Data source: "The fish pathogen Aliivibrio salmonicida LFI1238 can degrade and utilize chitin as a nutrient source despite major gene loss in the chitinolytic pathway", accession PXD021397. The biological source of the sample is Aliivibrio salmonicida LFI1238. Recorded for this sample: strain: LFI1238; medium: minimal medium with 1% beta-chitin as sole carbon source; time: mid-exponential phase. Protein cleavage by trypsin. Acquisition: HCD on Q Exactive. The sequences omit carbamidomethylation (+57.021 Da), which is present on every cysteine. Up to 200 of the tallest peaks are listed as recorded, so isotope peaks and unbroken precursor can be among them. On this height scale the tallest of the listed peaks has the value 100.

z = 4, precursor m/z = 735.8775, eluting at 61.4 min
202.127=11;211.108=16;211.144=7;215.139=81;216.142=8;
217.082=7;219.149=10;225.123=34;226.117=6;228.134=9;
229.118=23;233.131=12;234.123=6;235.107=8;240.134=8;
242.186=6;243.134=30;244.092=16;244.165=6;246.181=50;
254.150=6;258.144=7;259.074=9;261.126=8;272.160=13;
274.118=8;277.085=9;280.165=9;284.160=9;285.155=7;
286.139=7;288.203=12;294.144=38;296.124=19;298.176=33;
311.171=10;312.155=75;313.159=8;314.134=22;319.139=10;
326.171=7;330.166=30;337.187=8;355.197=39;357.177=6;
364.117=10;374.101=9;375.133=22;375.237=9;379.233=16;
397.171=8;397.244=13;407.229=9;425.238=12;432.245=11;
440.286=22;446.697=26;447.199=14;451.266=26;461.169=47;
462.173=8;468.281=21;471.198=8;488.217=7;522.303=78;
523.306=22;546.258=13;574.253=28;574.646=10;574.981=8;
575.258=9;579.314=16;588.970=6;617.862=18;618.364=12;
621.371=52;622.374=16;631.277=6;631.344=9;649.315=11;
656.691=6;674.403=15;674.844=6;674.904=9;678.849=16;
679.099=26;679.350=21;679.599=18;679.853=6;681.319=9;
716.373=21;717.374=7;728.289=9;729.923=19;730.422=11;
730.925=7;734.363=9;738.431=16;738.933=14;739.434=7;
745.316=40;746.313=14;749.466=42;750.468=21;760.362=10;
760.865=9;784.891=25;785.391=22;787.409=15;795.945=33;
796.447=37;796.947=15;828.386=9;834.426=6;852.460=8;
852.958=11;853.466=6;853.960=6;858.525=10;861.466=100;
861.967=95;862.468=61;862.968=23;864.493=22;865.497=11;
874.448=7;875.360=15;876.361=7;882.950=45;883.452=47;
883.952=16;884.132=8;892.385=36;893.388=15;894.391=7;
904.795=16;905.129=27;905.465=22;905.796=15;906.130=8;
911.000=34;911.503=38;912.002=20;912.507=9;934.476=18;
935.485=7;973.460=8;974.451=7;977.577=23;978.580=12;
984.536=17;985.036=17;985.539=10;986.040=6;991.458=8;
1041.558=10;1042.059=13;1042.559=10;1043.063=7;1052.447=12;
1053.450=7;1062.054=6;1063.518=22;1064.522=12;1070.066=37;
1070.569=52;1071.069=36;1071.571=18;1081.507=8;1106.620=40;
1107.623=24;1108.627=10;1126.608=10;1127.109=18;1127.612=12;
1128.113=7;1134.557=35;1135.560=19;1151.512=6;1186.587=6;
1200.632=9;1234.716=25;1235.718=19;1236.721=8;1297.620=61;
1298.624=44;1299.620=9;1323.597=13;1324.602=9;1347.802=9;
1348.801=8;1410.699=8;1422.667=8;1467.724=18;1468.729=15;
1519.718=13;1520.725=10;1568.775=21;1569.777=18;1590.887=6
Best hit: EVPSEM[+15.9949]IGNFVMDQLKELDKVAYIR
Match confidence: confident, 99%
Other possibilities: nothing close
PTMs: oxidation on M6; Elemental formula: C130H210N32O41S2; Matched intensity: 53%; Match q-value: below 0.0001; Source protein: Transcriptional repressor NrdR (nrdR, B6EI95); Organism: Aliivibrio salmonicida; Neutral mass: 2939.481 Da; Order not shown by the fragments: E1-V2, S4-M6, I24-R25
Fragment matches: b_2-18 211.11, b_2 229.12, int. VPS 284.16, int. IGN 285.16, y_2 288.20, int. PSE-18 296.12, a_3 298.18, int. PSE 314.13, int. GNF 319.14, b_3 326.17, int. DQL 357.18, int. SEM[+15.9949] 364.12, int. MDQ 375.13, y_6^2 375.24, y_3 451.27, int. PSEM[+15.9949] 461.17, int. PSEM[+15.9949] M+1 462.17, int. MDQL 488.22, y_4 522.30, y_4 M+1 523.31, int. PSEM[+15.9949]I 574.25, y_14^3 574.65, y_14^3 M+1 574.98, int. PSEM[+15.9949]I M+1 575.26, y_10^2 617.86, y_10^2 M+1 618.36, y_5 621.37, y_5 M+1 622.37, int. PSEM[+15.9949]IG 631.28, y_16^3 656.69, y_11^2 674.40, y_11^2 M+1 674.90, y_23^4 678.85, y_23^4 M+1 679.10, y_23^4 M+2 679.35, y_23^4 M+3 679.60, y_12-17^2 729.92, y_12-17^2 M+1 730.42, y_12-17^2 M+2 730.93, y_12^2 738.43, y_12^2 M+1 738.93, y_12^2 M+2 739.43, y_6 749.47, y_6 M+1 750.47, y_13^2 795.95, y_13^2 M+1 796.45, y_13^2 M+2 796.95, y_14-18^2 852.46, y_14-17^2 852.96, y_14-17^2 M+1 853.47, y_14-17^2 M+2 853.96, y_14^2 861.47, y_14^2 M+1 861.97, y_14^2 M+2 862.47, y_14^2 M+3 862.97, y_7 864.49, y_7 M+1 865.50, y_23^3 904.80, y_23^3 M+1 905.13, y_23^3 M+2 905.47, y_23^3 M+3 905.80, y_15^2 911.00, y_15^2 M+1 911.50, y_15^2 M+2 912.00, y_15^2 M+3 912.51, b_17-18^2 973.46, y_8 977.58, y_8 M+1 978.58, y_16^2 984.54, y_16^2 M+1 985.04, y_16^2 M+2 985.54, y_16^2 M+3 986.04, y_17^2 1041.56, y_17^2 M+1 1042.06, y_17^2 M+2 1042.56, y_17^2 M+3 1043.06, y_18^2 1070.07, y_18^2 M+1 1070.57, y_18^2 M+2 1071.07, y_18^2 M+3 1071.57, y_9 1106.62, y_9 M+1 1107.62, y_9 M+2 1108.63, y_19^2 1126.61, y_19^2 M+1 1127.11, y_19^2 M+2 1127.61, y_19^2 M+3 1128.11, y_10 1234.72, y_10 M+1 1235.72, y_10 M+2 1236.72, y_11 1347.80, y_11 M+1 1348.80, y_13 1590.89
Further peaks fit a co-eluting peptide: ELSLPVTGIYAEFAHFADVK [z=3] - b_2 243.13, y_2 246.18, b_3 330.17, y_4 432.25, y_5 579.31, y_6 716.37, y_7 787.41, y_8 934.48, y_9 1063.52, y_10 1134.56, y_11 1297.62, y_12 1410.70, y_13 1467.72, y_14 1568.78